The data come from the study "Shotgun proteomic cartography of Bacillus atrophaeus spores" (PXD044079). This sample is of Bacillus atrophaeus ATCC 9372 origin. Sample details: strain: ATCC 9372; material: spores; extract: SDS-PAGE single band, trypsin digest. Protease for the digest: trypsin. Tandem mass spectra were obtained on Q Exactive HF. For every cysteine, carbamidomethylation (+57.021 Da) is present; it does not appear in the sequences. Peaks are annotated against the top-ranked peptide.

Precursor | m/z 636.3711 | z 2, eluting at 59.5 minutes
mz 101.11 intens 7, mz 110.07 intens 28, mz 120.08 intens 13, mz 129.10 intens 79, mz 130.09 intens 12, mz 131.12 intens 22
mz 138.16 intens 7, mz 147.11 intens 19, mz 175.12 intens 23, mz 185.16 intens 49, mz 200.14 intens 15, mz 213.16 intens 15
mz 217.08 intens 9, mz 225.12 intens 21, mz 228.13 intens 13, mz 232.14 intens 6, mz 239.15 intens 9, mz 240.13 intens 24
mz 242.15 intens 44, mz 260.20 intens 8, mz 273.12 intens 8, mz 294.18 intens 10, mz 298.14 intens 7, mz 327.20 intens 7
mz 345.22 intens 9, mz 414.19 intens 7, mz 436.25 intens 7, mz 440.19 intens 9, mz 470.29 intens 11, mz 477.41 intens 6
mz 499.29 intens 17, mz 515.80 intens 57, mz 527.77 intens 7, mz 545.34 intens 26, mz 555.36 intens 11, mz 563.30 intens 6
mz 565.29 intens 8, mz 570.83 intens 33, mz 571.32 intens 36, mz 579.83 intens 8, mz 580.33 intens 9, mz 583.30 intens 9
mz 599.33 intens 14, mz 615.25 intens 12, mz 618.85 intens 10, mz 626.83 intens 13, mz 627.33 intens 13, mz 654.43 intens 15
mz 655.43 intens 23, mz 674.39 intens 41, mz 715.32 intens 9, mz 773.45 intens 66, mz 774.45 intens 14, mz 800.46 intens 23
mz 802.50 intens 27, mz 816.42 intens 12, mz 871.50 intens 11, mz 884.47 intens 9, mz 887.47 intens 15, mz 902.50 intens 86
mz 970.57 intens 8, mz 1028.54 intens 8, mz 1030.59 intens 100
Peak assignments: 101.11 Imm-K; 175.12 y1; 217.08 int. ES; 225.12 b2-NH3; 232.14 y2; 242.15 b2; 345.22 y3; 499.29 b4; 515.80 y9++; 545.34 y5; 570.83 y10-H2O++; 571.32 y10-NH3++; 579.83 y10++; 580.33 y10++ 13C; 674.39 y6; 773.45 y7; 884.47 y8-H2O; 902.50 y8; 1030.59 y9
Call: IQKEVESLIGR (very high, 99%)
PTMs: none
Elemental formula: C55H98N16O18
Calculated mass: 1270.7245 Da
Observed mass: 1270.728 Da
Residues the ladder does not order: S7-L8